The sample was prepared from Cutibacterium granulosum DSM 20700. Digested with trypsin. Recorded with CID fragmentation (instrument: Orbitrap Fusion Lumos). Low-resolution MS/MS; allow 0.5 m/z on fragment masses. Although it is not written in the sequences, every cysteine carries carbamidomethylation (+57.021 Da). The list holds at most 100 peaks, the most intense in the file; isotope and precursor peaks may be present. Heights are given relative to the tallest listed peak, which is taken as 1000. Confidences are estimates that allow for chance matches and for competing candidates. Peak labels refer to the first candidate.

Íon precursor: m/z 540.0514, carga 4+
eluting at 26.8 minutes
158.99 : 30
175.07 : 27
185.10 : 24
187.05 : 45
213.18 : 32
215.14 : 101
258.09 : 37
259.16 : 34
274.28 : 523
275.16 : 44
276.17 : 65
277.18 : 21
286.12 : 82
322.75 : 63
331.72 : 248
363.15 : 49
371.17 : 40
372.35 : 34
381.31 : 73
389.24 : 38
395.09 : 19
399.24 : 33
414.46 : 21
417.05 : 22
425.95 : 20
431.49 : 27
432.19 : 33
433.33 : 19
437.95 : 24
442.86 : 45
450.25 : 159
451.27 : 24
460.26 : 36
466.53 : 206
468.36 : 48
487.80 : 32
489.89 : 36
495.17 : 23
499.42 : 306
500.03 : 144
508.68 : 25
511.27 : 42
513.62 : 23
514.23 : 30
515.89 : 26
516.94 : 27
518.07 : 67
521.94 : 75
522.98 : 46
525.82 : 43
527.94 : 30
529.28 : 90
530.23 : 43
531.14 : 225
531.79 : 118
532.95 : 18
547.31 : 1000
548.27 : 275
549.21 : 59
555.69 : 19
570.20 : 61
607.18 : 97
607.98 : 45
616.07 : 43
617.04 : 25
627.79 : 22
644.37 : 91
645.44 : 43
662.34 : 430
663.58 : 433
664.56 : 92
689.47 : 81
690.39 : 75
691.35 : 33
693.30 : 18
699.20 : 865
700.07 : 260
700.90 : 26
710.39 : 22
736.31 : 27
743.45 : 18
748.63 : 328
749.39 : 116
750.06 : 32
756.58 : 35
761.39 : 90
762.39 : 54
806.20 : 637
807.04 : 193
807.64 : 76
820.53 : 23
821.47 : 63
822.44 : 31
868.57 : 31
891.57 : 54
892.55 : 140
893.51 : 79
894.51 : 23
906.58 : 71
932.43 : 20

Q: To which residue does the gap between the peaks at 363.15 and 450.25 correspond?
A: Gap: 87.10 | Match: serine (S) | Residue mass: 87.03

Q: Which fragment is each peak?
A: 175.07 y1 +R, 276.17 y2 +T, 363.15 y3 +S, 450.25 y4 +S, 547.31 y5 +P, 274.28 y5²⁺, 662.34 y6 +D, 331.72 y6²⁺, 761.39 y7 +V, 607.18 b11²⁺, 663.58 b12²⁺ +L, 699.20 b13²⁺ +A, 466.53 b13³⁺, 748.63 b14²⁺ +V, 499.42 b14³⁺, 806.20 b15²⁺ +D, 529.28 y5-H2O, 644.37 y6-H2O or y18³⁺, 451.27 y4+i, 548.27 y5+i, 762.39 y7+i

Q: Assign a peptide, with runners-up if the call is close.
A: LIKEHGHQVAVLAVDPSSTR
How sure: 0.99

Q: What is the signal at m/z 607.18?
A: The ion at m/z 607.18 is b11²⁺, corresponding to the first 11 residues (LIKEHGHQVAV), charge 2+.

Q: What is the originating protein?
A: Protein kinase (H641_07682, U1F8D3), residues 76 to 95.

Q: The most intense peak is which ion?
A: That's y5 at m/z 547.31, in other words the last 5 residues (PSSTR), charge 1+.